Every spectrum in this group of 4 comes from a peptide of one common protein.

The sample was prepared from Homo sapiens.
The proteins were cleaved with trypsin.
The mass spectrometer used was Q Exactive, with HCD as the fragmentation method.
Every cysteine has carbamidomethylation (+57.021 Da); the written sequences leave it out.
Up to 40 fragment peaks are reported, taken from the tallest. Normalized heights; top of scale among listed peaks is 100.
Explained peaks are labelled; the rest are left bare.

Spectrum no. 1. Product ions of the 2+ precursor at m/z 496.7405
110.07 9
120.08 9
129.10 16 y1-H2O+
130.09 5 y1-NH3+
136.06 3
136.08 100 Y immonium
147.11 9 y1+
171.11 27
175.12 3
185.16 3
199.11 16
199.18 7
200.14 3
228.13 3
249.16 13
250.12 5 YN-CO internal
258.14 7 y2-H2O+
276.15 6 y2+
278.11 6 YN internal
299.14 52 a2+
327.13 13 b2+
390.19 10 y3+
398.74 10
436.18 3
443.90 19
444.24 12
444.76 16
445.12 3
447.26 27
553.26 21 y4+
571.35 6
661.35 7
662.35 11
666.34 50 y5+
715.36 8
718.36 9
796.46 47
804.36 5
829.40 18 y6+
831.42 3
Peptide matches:
  YYIYNEK [very strong]

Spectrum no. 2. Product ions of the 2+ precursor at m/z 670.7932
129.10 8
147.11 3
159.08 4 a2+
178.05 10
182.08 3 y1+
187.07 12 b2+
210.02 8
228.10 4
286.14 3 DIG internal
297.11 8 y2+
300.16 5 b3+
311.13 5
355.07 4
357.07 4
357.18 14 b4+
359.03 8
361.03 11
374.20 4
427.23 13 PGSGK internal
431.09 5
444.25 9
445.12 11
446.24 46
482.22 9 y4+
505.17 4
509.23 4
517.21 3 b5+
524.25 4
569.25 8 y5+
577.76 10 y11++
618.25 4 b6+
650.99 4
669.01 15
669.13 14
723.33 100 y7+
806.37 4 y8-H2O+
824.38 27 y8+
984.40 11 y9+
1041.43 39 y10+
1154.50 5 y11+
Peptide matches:
  ADIGCTPGSGKDY [very strong]

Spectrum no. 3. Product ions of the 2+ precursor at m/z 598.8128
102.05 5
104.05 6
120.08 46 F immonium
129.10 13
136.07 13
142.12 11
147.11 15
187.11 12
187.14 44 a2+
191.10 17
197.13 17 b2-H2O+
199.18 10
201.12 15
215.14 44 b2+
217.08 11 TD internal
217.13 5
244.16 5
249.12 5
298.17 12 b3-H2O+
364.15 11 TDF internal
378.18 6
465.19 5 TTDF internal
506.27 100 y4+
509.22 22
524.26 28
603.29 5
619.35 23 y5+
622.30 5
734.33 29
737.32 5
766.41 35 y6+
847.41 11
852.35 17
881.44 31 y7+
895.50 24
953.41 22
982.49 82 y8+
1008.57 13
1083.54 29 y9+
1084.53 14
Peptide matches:
  ITTDFIPSFR [very strong]

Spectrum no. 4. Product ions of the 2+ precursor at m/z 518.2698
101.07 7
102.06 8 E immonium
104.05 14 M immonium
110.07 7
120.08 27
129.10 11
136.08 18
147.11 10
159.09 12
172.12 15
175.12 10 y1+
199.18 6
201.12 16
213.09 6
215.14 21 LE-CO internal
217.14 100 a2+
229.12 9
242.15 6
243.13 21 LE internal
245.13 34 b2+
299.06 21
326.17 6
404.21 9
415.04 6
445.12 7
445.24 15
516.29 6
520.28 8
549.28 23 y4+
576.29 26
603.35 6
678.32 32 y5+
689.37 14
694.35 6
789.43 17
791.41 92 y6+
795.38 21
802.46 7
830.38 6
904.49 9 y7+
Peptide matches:
  MILEICTR [very strong]

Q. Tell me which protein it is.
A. Complement C3 (C3, P01024).